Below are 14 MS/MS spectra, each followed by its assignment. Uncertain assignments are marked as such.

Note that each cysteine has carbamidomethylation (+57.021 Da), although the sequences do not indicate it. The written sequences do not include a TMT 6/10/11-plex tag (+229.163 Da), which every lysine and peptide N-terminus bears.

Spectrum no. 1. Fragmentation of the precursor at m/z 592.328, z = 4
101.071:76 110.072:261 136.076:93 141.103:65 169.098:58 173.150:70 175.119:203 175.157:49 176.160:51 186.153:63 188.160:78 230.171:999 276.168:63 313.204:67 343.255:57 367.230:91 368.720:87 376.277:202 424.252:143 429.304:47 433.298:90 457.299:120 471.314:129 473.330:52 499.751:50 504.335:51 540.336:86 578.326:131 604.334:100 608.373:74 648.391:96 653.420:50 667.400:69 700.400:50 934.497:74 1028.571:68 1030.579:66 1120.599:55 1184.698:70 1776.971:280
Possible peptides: {"HLQNLFVPRQEQGSSQIR": "50%"}
Assigned peaks: 101.071 is immonium Q; 110.072 is immonium H; 175.119 is y(1)+; 230.171 is tag ion; 367.230 is b(1)+; 608.373 is b(3)+; 1776.971 is b(13)+

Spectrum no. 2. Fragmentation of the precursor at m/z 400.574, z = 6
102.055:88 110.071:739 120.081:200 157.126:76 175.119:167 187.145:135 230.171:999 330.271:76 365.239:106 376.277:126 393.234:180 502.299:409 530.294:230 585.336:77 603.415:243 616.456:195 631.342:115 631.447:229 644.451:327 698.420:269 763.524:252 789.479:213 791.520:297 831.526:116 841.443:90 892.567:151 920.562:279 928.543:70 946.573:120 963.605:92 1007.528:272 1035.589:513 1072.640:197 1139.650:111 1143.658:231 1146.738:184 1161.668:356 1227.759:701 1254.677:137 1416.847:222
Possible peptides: unknown

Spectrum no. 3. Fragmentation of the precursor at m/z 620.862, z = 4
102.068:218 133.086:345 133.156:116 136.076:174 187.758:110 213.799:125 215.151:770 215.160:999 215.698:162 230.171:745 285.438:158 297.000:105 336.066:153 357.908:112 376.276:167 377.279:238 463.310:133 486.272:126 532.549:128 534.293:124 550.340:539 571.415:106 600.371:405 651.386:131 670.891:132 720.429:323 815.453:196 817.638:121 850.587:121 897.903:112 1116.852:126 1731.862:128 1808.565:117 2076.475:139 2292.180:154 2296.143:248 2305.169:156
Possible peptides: unassigned

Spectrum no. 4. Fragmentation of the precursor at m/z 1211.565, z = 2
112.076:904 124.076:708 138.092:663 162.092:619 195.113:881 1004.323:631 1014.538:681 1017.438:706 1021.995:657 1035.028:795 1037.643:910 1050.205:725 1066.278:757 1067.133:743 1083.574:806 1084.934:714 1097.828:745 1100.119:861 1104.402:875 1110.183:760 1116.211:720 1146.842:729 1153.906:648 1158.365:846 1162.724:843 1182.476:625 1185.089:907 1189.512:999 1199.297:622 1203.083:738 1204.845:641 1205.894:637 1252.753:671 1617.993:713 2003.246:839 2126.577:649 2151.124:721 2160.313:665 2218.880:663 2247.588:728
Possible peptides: no reliable match

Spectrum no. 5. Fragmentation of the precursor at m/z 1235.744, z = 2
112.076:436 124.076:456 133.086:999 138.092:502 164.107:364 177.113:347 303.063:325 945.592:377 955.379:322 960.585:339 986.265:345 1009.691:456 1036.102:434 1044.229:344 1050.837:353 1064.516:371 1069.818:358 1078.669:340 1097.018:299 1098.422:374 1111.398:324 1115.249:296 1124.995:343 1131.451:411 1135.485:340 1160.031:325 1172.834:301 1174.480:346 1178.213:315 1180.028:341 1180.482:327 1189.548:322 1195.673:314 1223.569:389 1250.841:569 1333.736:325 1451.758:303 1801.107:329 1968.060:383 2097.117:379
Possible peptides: unknown

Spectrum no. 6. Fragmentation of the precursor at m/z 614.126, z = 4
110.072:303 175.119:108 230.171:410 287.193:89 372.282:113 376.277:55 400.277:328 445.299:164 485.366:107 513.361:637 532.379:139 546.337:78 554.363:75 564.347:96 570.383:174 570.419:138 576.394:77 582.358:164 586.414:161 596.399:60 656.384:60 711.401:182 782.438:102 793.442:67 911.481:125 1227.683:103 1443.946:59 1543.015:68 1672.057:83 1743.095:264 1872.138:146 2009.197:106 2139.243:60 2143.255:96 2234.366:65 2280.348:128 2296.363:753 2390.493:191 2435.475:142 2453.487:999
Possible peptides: no confident match

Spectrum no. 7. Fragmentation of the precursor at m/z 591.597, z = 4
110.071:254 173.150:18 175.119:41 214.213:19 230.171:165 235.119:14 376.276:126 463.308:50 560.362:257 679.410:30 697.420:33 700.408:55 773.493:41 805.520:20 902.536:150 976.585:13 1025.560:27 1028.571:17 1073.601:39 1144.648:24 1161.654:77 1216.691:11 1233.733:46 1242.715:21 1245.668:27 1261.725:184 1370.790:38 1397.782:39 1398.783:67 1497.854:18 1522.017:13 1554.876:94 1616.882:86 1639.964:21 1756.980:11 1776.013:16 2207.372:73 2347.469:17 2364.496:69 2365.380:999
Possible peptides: none found

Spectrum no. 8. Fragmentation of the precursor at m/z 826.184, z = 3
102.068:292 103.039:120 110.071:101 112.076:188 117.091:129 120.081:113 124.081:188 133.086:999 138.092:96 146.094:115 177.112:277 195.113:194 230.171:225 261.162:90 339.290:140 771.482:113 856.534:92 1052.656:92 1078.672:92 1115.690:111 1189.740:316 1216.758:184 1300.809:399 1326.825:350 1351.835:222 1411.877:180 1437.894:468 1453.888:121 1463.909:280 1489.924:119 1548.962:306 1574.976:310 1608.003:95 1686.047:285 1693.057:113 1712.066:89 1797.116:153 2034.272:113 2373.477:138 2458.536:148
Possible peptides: not identified

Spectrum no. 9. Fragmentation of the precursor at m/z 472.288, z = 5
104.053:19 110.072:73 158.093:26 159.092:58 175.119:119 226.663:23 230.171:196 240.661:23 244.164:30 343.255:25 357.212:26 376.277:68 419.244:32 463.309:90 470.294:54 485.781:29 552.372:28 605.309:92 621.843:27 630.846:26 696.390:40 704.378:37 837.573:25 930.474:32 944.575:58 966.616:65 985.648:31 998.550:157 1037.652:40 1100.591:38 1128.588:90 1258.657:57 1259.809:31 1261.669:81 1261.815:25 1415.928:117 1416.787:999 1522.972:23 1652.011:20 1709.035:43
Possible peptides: unassigned

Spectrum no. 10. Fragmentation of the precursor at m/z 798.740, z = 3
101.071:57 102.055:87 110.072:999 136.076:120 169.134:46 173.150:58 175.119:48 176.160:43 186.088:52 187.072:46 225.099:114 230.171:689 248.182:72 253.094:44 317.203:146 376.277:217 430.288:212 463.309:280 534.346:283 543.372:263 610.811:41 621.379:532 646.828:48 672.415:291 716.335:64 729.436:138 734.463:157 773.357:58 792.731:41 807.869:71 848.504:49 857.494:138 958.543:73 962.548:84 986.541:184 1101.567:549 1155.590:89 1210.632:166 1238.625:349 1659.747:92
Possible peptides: {"SILEGTYSVPPHVSEPCHR": "75%"}
Assigned peaks: 102.055 is immonium E; 110.072 is immonium H; 136.076 is immonium Y; 175.119 is y(1)+; 230.171 is tag ion; 317.203 is b(1)+; 430.288 is b(2)+; 543.372 is b(3)+; 672.415 is b(4)+; 729.436 is b(5)+

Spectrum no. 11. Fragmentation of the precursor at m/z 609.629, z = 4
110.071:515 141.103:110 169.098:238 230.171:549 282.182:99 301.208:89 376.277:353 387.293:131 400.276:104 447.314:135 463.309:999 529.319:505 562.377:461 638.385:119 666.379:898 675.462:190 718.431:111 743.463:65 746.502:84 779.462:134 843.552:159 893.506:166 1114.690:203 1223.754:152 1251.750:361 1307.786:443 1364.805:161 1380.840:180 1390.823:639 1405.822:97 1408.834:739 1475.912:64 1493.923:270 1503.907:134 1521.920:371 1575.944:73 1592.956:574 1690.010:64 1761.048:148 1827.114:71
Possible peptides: no confident match

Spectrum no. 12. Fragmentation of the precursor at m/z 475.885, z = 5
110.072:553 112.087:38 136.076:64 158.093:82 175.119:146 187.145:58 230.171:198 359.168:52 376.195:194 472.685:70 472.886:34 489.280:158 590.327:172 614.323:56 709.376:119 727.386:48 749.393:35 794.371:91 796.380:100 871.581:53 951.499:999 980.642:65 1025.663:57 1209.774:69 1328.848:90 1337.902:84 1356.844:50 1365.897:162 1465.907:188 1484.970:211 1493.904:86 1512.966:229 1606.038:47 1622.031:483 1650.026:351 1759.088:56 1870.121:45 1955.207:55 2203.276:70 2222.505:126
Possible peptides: unidentified

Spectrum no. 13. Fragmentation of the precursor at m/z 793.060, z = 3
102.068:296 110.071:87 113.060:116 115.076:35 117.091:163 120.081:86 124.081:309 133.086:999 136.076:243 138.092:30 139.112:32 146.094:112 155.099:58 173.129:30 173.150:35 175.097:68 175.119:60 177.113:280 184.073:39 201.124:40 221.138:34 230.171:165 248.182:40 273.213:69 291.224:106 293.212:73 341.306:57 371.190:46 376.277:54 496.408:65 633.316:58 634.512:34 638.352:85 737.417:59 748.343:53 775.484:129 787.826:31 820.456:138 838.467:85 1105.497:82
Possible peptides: unidentified

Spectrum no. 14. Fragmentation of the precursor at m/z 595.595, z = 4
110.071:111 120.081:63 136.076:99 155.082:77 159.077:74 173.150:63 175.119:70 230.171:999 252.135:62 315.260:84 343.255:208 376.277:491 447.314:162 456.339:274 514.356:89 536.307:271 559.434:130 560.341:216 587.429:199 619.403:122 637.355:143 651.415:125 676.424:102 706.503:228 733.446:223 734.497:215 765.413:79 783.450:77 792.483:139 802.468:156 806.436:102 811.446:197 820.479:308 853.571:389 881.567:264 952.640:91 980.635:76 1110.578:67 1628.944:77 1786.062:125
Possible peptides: none found

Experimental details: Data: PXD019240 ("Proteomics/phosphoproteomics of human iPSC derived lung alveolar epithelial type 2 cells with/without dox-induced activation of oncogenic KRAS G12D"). Sample species: Homo sapiens. Proteolytic enzyme: trypsin. The measurements were made on Q Exactive HF-X. These are deconvoluted peaks, so an ion of higher charge, the precursor included, can appear at its 1+ m/z.